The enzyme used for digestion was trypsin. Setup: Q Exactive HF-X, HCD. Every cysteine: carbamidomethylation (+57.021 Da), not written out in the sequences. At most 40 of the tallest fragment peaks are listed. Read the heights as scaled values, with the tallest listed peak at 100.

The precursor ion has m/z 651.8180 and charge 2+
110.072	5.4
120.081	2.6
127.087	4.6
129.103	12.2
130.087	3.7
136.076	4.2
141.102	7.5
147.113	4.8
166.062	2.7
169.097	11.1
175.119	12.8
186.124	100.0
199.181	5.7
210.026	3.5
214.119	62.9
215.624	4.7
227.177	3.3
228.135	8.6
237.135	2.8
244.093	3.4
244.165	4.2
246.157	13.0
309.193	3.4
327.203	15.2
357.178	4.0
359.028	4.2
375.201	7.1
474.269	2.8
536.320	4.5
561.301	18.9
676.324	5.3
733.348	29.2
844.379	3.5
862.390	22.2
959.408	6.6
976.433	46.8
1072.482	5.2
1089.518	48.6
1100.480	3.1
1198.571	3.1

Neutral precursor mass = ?
Evaluating 2 × (m/z − 1.00728) gives 1301.621 Da.

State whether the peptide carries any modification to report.
Nope.

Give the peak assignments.
175.12 y1+ +R | 246.16 y2+ +A | 375.20 y3+ +E | 474.27 y4+ +V | 561.30 y5+ +S | 676.32 y6+ +D | 733.35 y7+ +G | 862.39 y8+ +E | 976.43 y9+ +N | 1089.52 y10+ +L | 214.12 b2+ +NV | 327.20 b3+ +L | 844.38 y8-H2O+ | 959.41 y9-NH3+ | 309.19 b3-H2O+ | 186.12 a2+ | 228.14 LN internal | 244.09 NE internal | 357.18 LNE internal

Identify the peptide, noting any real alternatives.
1. NVLNEGDSVEAR | 99%

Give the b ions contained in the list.
b2 and b3.